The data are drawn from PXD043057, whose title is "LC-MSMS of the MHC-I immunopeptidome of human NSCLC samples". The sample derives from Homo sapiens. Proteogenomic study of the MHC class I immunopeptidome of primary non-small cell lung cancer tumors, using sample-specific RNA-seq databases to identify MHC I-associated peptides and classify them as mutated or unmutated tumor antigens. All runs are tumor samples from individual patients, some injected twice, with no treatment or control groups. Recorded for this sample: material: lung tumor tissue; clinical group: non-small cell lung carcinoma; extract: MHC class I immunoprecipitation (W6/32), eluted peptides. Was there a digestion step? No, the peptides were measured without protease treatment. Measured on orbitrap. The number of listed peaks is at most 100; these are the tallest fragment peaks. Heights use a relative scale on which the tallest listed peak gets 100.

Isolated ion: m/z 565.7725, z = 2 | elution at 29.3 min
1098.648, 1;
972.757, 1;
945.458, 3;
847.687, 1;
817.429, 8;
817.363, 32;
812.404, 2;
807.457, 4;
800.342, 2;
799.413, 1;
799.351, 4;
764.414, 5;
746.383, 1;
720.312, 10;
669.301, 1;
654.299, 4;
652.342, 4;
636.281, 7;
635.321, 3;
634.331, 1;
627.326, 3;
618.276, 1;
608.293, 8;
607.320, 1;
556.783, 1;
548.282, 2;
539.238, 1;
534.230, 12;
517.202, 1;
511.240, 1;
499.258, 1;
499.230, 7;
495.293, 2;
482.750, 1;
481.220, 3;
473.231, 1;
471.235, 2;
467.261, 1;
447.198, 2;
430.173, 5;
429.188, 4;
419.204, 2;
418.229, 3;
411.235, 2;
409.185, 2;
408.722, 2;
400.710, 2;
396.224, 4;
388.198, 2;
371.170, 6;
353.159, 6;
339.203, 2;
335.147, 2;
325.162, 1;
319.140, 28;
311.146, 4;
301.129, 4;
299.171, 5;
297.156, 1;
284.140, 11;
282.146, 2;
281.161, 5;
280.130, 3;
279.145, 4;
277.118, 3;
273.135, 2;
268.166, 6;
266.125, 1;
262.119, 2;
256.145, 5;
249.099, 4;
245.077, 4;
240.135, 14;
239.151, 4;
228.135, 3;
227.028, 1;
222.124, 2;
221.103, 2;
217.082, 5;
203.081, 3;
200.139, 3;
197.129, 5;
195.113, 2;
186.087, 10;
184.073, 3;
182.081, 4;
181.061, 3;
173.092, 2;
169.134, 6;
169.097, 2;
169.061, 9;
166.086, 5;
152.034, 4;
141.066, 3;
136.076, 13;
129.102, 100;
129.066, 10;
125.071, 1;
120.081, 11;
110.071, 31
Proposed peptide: GQKPWSQHY (secure)
Modifications: none
Elemental formula: C52H71N15O14
Monoisotopic mass: 1129.5305 Da
Intensity explained: 37%
Bond coverage: 7 of 8
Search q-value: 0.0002
Order taken from the database: G1-Q2
Fragment ions:
817.363  y6
110.071  imm H
319.140  y2
136.076  imm Y
534.230  y4
186.087  b2
720.312  y5
169.061  b2-NH3
499.230  internal-PWSQ
371.170  internal-PWS
353.159  internal-SQH
430.173  y3-NH3
429.188  y3-H2O
799.351  y6-H2O
182.081  y1
301.129  y2-H2O
945.458  y7
335.147  internal-SQH-H2O
409.185  y6++
800.342  y6-NH3
812.404  b7
447.198  y3
411.235  b4
473.231  y7++
297.156  b3-NH3
517.202  y4-NH3
539.238  internal-WSQH